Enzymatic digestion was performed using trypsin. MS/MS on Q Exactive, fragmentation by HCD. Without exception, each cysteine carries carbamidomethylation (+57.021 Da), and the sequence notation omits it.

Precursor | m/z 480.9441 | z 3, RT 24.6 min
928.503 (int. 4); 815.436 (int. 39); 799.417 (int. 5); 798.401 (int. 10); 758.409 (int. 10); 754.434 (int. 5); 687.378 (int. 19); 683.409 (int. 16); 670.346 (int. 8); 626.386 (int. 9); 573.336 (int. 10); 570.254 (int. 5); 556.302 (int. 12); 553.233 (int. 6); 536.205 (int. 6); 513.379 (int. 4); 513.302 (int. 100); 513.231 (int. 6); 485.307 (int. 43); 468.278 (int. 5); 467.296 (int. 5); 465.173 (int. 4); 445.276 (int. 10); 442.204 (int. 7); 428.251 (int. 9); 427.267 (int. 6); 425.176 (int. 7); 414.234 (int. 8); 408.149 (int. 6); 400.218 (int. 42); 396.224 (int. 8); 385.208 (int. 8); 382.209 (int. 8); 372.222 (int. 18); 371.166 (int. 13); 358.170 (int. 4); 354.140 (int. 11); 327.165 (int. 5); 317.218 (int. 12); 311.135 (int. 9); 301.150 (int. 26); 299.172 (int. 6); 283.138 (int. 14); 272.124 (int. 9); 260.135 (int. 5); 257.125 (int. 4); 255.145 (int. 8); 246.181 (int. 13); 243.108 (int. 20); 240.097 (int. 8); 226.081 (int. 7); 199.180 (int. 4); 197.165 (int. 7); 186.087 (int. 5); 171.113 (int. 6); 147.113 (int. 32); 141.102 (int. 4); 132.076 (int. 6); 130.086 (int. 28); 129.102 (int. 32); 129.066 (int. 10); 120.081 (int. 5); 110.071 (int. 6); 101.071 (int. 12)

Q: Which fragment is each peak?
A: {"y1 +K": 147.113, "y2 +V": 246.181, "y3 +A": 317.218, "y4 +Q": 445.276, "y5 +Q": 573.336, "y6 +N": 687.378, "y7 +A": 758.409, "y8 +G": 815.436, "b3 +KGD": 301.150, "b4 +V": 400.218, "b5 +I": 513.302, "b6 +I": 626.386, "b7 +G": 683.409, "y1-H2O": 129.102, "y1-NH3": 130.086, "y4-H2O": 427.267, "y4-NH3": 428.251, "y6-NH3": 670.346, "y8-NH3": 798.401, "b3-H2O": 283.138, "b4-H2O": 382.209, "a4": 372.222, "a5": 485.307, "internal GA": 129.066, "internal IG": 171.113, "internal AN": 186.087, "internal NQ": 243.108, "internal QQ": 257.125, "internal GDV": 272.124, "internal QAV": 299.172, "internal NQQ": 371.166, "internal GDVI": 385.208, "internal ANQQ": 442.204, "imm Q": 101.071}

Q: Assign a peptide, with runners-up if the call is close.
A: KGDVIIGANQQAVK
Confidence: 99%
Alternative assignments: none